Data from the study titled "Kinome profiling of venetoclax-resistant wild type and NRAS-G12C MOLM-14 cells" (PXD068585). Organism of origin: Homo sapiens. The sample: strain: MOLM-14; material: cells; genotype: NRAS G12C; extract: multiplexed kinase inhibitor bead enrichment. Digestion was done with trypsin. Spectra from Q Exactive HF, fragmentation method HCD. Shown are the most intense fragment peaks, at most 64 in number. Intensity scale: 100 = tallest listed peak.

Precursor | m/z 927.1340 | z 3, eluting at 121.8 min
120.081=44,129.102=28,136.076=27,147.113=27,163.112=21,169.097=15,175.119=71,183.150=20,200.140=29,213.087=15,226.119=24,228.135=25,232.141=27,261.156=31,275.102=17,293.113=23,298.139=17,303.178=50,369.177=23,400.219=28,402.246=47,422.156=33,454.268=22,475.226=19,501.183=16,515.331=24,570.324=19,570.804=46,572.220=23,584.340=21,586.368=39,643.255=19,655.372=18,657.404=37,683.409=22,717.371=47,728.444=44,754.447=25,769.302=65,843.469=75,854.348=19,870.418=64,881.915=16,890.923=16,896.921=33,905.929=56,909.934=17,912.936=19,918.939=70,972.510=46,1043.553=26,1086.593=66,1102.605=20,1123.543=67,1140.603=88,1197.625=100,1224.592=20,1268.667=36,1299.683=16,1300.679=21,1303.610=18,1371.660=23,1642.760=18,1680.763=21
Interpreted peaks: 175.119 [y1], 232.141 [y2], 303.178 [y3], 402.246 [y4], 515.331 [y5], 586.368 [y6], 657.404 [y7], 728.444 [y8], 843.469 [y9], 972.510 [y10], 1043.553 [y11], 1140.603 [y12], 570.804 [y12^2], 1197.625 [y13], 1268.667 [y14], 228.135 [b3], 400.219 [b5], 570.324 [b7], 683.409 [b8], 754.447 [b9], 200.140 [a3], 169.097 [int(PA)], 226.119 [int(AGP)], 298.139 [int(PAE)]
Interpretation: VAGTAVALALGGGGDGDEAGPAEDAAALVAGR [confident]
Backbone bonds with an ion: 19 of 31; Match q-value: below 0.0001; Source protein: tRNA (guanosine(18)-2'-O)-methyltransferase TARBP1 (TARBP1, Q13395); Measured neutral mass: 2778.380 Da